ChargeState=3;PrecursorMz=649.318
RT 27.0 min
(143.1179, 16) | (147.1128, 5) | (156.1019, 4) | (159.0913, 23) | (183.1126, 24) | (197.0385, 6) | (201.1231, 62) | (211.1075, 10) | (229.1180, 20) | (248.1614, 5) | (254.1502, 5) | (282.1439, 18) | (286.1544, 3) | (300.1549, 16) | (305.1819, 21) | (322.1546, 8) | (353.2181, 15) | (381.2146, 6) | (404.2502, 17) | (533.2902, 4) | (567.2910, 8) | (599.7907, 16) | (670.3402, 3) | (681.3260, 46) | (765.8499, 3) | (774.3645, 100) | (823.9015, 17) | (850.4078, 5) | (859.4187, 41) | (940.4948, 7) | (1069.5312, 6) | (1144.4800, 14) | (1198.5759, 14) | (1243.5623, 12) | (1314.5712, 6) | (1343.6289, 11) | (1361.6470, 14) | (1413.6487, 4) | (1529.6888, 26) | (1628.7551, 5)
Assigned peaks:
- y1, 147.1128
- imm W, 159.0913
- a2, 201.1231
- b2-H2O, 211.1075
- b2, 229.1180
- y2, 248.1614
- b3-H2O, 282.1439
- VW internal, 286.1544
- b3, 300.1549
- y3, 305.1819
- b4-H2O, 381.2146
- y4, 404.2502
- y5, 533.2902
- b5-H2O, 567.2910
- y10 2+, 599.7907
- y6, 670.3402
- y11 2+, 681.3260
- y12-NH3 2+, 765.8499
- y12 2+, 774.3645
- y13 2+, 823.9015
- y14-H2O 2+, 850.4078
- y14 2+, 859.4187
- y8, 940.4948
- y9, 1069.5312
- y10, 1198.5759
- y11-H2O, 1343.6289
- y11, 1361.6470
- b11, 1413.6487
- y12-H2O, 1529.6888
Leading candidate: EVAVWYEENRHEVGTK (confidence 99%)
Formula: C86H128N24O28
Calculated monoisotopic mass: 1944.9330 Da
Share of listed intensity explained: 82%
Bonds covered: 13 of 15
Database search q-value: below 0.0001
Protein's organism: Sordaria macrospora
Precursor neutral mass: 1944.932 Da
Stretches of unproven order: E1-V2, N9-R10

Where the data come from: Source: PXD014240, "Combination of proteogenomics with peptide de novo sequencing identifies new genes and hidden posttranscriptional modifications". The sample was sourced from Sordaria macrospora. Sample details: strain: R19027 (wild type); genotype: wild type; genome: PRJNA391581; material: mycelium; time: 7 days; medium: BMM liquid medium; method: trypsin digestion, pH 8. Protease: trypsin.